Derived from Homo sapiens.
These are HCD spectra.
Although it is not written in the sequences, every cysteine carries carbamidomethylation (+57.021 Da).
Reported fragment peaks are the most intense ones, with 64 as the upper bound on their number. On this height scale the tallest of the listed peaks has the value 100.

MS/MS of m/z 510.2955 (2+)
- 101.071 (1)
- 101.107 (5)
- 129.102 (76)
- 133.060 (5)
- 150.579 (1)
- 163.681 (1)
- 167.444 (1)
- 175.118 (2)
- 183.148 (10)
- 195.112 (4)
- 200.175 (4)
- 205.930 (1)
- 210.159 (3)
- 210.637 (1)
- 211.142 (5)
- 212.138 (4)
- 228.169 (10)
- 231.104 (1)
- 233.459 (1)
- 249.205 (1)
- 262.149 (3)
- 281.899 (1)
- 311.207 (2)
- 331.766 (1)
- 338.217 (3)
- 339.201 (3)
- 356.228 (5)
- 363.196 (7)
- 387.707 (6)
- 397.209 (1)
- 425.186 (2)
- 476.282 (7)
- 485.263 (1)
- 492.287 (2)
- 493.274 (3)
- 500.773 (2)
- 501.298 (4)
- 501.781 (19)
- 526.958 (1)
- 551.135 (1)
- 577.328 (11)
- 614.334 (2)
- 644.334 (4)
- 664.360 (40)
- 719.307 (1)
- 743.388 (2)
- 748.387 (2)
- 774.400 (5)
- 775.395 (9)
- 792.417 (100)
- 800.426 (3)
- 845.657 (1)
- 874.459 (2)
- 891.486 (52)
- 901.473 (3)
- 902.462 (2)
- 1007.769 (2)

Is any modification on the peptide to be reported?
No modifications to list.

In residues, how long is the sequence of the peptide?
A total of 9 residues.

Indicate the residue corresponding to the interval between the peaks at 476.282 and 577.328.
That is a gap of 101.046, so it matches threonine (T) (residue mass 101.048).

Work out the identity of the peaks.
792.42 (y7) | 891.49 (y8) | 664.36 (y6) | 501.78 (p-17(2+)) | 577.33 (y5) | 228.17 (b2) | 775.40 (y7-17) | 363.20 (y3) | 476.28 (y4) | 387.71 (y7-18(2+)) | 356.23 (b3) | 774.40 (y7-18) | 211.14 (b2-17) | 101.11 (a1) | 200.18 (a2) | 210.16 (b2-18) | 339.20 (b3-17) | 262.15 (y2) | 338.22 (b3-18) | 175.12 (y1) | 874.46 (y8-17) | 101.07 (Imm-Q)

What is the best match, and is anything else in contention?
KVQSTITSR
Probability correct: 99%
Competing matches: nothing close

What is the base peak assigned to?
The peak at m/z 792.417 is assigned to y7, which represents the last 7 residues (QSTITSR), charge 1+.